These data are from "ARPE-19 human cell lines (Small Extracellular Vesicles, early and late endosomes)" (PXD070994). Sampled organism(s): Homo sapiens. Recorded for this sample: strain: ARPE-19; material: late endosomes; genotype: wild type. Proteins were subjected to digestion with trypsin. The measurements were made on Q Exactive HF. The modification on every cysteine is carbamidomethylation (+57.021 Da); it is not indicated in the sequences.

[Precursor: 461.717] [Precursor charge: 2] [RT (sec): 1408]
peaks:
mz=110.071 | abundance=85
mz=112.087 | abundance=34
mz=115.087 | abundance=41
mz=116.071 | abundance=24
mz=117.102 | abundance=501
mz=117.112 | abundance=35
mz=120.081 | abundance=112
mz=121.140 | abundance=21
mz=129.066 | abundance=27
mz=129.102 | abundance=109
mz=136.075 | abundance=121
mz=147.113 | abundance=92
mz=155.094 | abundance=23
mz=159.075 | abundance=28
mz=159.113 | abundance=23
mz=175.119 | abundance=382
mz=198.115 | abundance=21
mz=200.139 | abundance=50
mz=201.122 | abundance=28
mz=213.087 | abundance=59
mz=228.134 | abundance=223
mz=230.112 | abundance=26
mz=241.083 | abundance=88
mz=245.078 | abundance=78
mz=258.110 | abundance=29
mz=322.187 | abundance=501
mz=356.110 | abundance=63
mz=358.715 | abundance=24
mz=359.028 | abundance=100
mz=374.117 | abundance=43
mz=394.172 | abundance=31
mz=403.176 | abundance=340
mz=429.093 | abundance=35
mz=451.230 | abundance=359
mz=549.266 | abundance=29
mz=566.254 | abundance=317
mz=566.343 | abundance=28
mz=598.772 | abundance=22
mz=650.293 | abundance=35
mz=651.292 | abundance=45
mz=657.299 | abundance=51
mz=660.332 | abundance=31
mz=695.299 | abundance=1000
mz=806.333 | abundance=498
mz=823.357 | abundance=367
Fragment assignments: 175.119 -> y1 +R, 322.187 -> y2 +F, 451.230 -> y3 +E, 566.254 -> y4 +D, 695.299 -> y5 +E, 823.357 -> y6 +Q, 228.134 -> b2 +VQ, 806.333 -> y6-NH3, 403.176 -> y6-H2O^2, 200.139 -> a2, 230.112 -> internal QE-CO, 245.078 -> internal ED, 258.110 -> internal QE, 356.110 -> internal EDE-H2O, 374.117 -> internal EDE, 112.087 -> Imm-R-NH3, 120.081 -> Imm-F
Best candidate: VQEDEFR
Certainty: very strong
Theoretical neutral mass: 921.4192 Da | Bonds covered: 6 of 6 | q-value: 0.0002 | Organism: Homo sapiens